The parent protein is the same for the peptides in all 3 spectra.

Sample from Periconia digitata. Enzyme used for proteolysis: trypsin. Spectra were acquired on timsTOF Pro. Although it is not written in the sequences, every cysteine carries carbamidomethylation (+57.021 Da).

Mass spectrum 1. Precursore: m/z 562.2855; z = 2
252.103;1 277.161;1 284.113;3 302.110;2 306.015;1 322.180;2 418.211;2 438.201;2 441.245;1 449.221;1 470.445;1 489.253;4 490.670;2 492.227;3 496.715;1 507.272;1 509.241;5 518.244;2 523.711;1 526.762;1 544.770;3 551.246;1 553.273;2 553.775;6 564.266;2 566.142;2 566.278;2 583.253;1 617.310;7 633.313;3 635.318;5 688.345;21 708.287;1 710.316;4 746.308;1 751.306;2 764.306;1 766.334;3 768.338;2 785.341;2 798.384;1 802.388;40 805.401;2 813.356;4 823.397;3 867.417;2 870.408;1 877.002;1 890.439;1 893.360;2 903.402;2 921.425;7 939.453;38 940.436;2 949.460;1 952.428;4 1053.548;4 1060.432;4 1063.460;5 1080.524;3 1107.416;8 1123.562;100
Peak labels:
418.211  y3
489.253  y4
617.310  y5
688.345  y6
802.388  y7
939.453  y8
526.762  y9(2+)
322.180  b3
507.272  b5
635.318  b6
949.460  b9
553.273  prec-18(2+)
553.775  prec-17(2+)
1123.562  prec
Proposed sequence: AIHNAQAGWR - secure

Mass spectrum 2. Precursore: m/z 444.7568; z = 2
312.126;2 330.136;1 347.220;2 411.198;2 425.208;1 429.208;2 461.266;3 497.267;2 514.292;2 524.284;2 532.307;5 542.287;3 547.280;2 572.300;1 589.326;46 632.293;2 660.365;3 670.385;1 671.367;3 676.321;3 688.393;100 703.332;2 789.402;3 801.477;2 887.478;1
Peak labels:
461.266  y4
532.307  y5
589.326  y6
688.393  y7
801.477  y8
542.287  b6
514.292  y5-18
572.300  y6-17
670.385  y7-18
671.367  y7-17
524.284  b6-18
330.136  internal-GANS
Proposed sequence: SIVGANSIK - secure

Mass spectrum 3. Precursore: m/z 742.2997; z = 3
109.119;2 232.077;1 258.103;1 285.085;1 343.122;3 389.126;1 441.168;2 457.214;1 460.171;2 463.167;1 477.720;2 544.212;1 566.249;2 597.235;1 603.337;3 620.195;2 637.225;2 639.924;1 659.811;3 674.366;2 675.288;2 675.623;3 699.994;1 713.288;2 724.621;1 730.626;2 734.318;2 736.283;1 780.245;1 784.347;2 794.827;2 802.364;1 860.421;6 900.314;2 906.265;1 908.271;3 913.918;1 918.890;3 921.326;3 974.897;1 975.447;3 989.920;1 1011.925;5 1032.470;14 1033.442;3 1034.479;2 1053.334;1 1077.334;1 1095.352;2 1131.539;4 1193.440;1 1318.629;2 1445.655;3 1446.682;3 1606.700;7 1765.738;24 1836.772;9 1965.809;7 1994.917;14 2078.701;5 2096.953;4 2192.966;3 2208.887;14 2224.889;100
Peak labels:
674.366  y6
860.421  y8
975.447  y9
1032.470  y10
1131.539  y11
1445.655  y13
1765.738  y15
1836.772  y16
918.890  y16(2+)
1965.809  y17
1011.925  y18(2+)
713.288  y19(3+)
389.126  b4
460.171  b5
620.195  b6
908.271  b8
1193.440  b10
974.897  y17-17(2+)
1077.334  b9-17
900.314  b17-17(2+)
2224.889  prec
457.214  internal-GHYV
Proposed sequence: SDGEACCQWVGDEGAGHYVK - secure

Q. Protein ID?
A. 6-phosphogluconate dehydrogenase, decarboxylating (PDIGIT_LOCUS8259, A0A9W4XRT0).

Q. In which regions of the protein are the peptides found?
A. SIVGANSIK (53-61), SDGEACCQWVGDEGAGHYVK (168-187), AIHNAQAGWR (401-410).

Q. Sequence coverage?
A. Sequence coverage: 39/493 residues, 8%.